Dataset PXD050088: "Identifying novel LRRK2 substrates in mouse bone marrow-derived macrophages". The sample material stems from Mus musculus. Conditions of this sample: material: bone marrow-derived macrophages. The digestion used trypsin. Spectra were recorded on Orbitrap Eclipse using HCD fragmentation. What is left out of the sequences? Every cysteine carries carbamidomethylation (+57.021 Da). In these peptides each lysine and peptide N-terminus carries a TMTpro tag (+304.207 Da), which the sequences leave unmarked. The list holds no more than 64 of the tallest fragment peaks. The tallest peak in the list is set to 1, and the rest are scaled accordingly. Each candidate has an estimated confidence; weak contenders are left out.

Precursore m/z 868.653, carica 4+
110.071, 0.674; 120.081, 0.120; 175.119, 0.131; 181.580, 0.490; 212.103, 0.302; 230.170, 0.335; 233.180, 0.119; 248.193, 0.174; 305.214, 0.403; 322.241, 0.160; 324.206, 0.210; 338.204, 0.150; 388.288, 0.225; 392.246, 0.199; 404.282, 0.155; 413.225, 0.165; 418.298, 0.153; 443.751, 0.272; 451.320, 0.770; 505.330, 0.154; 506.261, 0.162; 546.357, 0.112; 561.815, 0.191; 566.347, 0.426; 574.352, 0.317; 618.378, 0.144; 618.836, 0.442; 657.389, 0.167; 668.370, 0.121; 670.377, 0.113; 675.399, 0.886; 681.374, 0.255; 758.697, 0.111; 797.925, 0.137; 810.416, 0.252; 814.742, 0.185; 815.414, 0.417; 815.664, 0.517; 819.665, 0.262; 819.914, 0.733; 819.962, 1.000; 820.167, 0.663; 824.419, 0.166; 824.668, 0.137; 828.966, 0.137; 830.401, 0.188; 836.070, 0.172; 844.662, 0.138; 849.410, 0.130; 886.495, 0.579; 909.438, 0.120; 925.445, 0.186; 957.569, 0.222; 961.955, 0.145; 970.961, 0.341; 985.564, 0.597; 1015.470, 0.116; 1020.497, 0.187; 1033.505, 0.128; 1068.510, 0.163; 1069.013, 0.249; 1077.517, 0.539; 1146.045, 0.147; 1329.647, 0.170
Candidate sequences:
  SLS[Phospho]TPNVHNVSSS[Phospho]RPDLSGFDEDDK	speculative
  SLS[Phospho]TPNVHNVSS[Phospho]SRPDLSGFDEDDK	speculative
  SLS[Phospho]TPNVHNVS[Phospho]SSRPDLSGFDEDDK	speculative
  SLST[Phospho]PNVHNVSSS[Phospho]RPDLSGFDEDDK	speculative
Explained peaks (first sequence):
ion	m/z
y1	451.32
y2	566.35
y3	681.37
y4	810.42
y5	925.45
y9	1329.65
y12²⁺	849.41
b1	392.25
b2	505.33
y15-H3PO4²⁺	970.96
y16-H3PO4²⁺	1020.50
y17-H3PO4²⁺	1077.52
y18-H3PO4²⁺	1146.05
b3-H3PO4	574.35
b4-H3PO4	675.40
b6-H3PO4	886.50
b7-H3PO4	985.56
b8-H3PO4²⁺	561.82
b9-H3PO4²⁺	618.84
b10-H3PO4²⁺	668.37
int. PN	212.10
imm(H)	110.07
imm(F)	120.08
cleaved tag	305.21